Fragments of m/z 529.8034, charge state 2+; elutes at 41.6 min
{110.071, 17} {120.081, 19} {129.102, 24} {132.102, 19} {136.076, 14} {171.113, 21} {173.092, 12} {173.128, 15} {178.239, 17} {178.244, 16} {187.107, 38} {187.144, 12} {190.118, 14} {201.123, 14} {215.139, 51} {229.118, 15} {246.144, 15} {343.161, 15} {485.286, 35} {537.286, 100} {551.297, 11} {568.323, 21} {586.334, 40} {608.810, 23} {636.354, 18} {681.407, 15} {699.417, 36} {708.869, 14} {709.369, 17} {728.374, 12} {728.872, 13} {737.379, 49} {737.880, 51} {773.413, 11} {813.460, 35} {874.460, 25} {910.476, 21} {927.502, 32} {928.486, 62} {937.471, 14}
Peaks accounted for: 586.33 is b(5); 699.42 is b(6); 485.29 is b(4); 813.46 is b(7); 927.50 is b(8); 568.32 is b(5)-18; 910.48 is b(8)-17; 132.10 is y(1); 246.14 is y(2); 229.12 is y(2)-17; 343.16 is y(3)-17; 681.41 is b(6)-18
Putative IDs: {"KGWLTINNI": 0.99}
Modified residues: none | Molecular formula: C49H79N13O13 | Matched intensity: 30% | Bonds covered: 5 of 8 | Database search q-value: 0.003 | From protein: Dynamin-1 (DNM1, Q05193) | Protein's organism: Homo sapiens | Observed mass: 1057.592 Da | Peptide ends: one end was not made by the enzyme | Order not shown by the fragments: K1-L4

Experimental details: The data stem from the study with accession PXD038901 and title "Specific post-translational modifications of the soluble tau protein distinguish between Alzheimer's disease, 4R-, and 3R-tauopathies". Species: Homo sapiens. Sample details: material: post mortem brain cortex. The protease here was trypsin. Acquisition: HCD on Orbitrap Fusion Lumos.